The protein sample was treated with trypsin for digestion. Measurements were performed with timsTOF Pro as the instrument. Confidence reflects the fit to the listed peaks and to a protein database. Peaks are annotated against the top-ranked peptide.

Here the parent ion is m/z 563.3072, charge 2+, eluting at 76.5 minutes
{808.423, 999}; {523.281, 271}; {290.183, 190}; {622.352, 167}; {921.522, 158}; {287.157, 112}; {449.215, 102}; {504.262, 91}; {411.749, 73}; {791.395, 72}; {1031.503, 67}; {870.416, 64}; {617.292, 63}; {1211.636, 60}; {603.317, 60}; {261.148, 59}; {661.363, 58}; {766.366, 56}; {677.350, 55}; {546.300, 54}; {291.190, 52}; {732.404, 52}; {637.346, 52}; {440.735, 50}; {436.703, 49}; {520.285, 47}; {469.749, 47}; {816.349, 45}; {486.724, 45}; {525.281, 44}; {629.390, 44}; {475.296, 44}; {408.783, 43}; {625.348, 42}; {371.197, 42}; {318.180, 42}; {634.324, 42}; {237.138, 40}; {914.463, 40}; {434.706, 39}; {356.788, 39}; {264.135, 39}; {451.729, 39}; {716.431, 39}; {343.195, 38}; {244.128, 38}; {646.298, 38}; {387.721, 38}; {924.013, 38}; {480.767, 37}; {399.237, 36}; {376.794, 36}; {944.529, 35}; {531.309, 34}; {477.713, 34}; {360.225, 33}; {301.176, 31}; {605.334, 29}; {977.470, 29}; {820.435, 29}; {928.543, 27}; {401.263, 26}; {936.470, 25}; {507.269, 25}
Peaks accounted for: 244.128 [y2-17], 290.183 [a2], 318.180 [b2], 343.195 [y3-17], 360.225 [y3], 399.237 [internal LWV], 449.215 [internal WVY], 504.262 [b3], 523.281 [y4], 603.317 [b4], 605.334 [y5-17], 622.352 [y5], 791.395 [y6-17], 808.423 [y6], 921.522 [y7]
Matches:
- [+57.0215]-FLWVYVNK - 0.85
Elemental formula: C57H80N12O12 | Precursor mass error: -1.8 ppm | Cleavages seen: 5 of 7 | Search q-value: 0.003 | Order not shown by the fragments: V6-K8